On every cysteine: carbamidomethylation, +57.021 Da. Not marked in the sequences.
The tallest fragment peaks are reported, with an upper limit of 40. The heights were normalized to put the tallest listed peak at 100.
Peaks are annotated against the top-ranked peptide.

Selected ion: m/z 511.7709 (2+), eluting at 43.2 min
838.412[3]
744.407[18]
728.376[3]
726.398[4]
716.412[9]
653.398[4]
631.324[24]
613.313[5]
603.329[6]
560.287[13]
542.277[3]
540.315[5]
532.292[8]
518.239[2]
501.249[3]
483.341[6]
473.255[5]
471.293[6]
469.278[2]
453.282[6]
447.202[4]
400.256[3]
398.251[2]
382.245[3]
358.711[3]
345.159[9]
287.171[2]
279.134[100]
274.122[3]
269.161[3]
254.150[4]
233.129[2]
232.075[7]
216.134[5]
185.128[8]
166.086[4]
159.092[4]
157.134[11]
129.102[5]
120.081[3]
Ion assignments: y2 +PY (279.134), y7 (838.412), b2 +LA (185.128), b4 +SK (400.256), b5 +A (471.293), b6 +C (631.324), b7 +I (744.407), b3-H2O (254.150), b4-H2O (382.245), b5-H2O (453.282), b6-H2O (613.313), b7-H2O (726.398), a2 (157.134), a6 (603.329), a7 (716.412), internal SK (216.134), internal AC (232.075), internal ASK-H2O (269.161), internal CI (274.122), internal ASK (287.171), internal ACI (345.159), internal SKAC (447.202), internal KACI (473.255)
Suggested sequence: LASKACIPY, 0.99
Modified residues: only the fixed ones
Molecular formula: C46H75N11O13S
Theoretical neutral mass: 1021.5267 Da
Error: +0.6 ppm
Explained intensity: 77%
Backbone bonds with an ion: 5 of 8
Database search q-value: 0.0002
Species: Homo sapiens
Order taken from the database: L1-A2, S3-K4, P8-Y9

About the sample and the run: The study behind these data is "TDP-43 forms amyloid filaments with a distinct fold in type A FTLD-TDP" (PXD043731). The biological material was derived from Homo sapiens. Peptides were generated by digestion with chymotrypsin. Acquisition: HCD on Orbitrap Eclipse.